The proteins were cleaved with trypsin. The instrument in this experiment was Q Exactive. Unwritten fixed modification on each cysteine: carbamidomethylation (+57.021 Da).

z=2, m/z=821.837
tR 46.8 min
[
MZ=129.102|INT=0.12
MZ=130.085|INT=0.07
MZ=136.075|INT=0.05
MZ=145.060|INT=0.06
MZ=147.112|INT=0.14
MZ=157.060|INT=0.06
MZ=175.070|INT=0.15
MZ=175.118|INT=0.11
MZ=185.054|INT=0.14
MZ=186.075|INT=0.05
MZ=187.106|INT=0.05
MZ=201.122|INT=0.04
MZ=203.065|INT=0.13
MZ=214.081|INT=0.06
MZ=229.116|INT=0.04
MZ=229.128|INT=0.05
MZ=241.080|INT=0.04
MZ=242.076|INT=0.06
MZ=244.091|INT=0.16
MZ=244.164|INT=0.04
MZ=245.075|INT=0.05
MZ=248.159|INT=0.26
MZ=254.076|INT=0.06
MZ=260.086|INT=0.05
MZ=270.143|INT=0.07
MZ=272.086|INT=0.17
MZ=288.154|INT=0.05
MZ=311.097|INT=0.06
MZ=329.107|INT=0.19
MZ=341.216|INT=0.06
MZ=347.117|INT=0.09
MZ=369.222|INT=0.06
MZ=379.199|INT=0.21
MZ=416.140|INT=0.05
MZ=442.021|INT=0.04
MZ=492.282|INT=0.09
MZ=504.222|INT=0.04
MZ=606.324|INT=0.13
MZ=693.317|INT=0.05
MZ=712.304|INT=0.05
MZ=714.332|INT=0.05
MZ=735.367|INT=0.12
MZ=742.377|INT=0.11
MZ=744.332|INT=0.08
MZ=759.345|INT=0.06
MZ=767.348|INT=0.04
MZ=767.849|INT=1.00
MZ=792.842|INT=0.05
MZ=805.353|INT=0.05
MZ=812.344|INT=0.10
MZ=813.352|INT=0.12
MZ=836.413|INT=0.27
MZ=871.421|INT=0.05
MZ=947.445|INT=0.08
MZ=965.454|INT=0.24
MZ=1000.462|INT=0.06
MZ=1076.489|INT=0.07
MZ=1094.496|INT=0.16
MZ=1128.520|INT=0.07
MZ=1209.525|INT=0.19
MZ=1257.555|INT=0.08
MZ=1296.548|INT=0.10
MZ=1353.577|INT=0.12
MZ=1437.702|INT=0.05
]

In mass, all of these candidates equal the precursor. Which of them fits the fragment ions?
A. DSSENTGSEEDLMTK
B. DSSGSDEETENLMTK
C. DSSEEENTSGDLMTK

B, which is DSSGSDEETENLMTK.

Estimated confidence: very likely, 90%
Ions assigned: y1 (147.112), y2 (248.159), y3 (379.199), y4 (492.282), y5 (606.324), y6 (735.367), y7 (836.413), y8 (965.454), y9 (1094.496), y10 (1209.525), y11 (1296.548), y12 (1353.577), b2 (203.065), b4 (347.117), y1-H2O (129.102), y1-NH3 (130.085), y8-H2O (947.445), y9-H2O (1076.489), b2-H2O (185.054), b3-H2O (272.086), b4-H2O (329.107), b5-H2O (416.140), a2 (175.070), internal-SG (145.060), internal-GSD-H2O (242.076), internal-EN (244.091), internal-DE (245.075), internal-GSD (260.086)